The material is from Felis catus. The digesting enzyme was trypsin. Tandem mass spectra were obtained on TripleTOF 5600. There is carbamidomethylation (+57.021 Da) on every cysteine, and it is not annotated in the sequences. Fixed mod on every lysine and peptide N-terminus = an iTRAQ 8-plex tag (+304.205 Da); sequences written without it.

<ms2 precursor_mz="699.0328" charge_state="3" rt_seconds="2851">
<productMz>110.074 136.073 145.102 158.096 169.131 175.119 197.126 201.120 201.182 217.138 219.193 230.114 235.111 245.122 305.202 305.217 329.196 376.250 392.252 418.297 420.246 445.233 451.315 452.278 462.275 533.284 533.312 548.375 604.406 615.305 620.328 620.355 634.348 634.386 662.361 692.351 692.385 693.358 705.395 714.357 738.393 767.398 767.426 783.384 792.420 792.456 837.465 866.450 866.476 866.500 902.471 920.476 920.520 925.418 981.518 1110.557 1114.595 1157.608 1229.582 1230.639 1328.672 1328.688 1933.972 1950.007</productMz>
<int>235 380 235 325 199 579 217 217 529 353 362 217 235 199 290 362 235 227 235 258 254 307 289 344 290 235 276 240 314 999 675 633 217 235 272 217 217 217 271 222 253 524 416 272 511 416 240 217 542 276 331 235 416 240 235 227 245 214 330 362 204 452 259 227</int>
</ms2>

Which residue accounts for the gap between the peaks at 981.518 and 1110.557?
The separation is 129.039, consistent with glutamate (E) at residue mass 129.043.

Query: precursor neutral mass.
2094.077 Da, calculated as (m/z − 1.00728) × 3.

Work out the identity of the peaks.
{"175.119": "y1", "445.233": "y4-17", "452.278": "b1", "462.275": "y4", "533.312": "y5", "615.305": "b7(2+)", "620.328": "y6", "693.358": "p-17(3+)", "767.398": "y7", "866.476": "y8", "981.518": "y9", "1110.557": "y10", "1114.595": "b6", "1328.672": "b8"}

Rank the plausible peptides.
FRETFEDVFSASSLR - 99%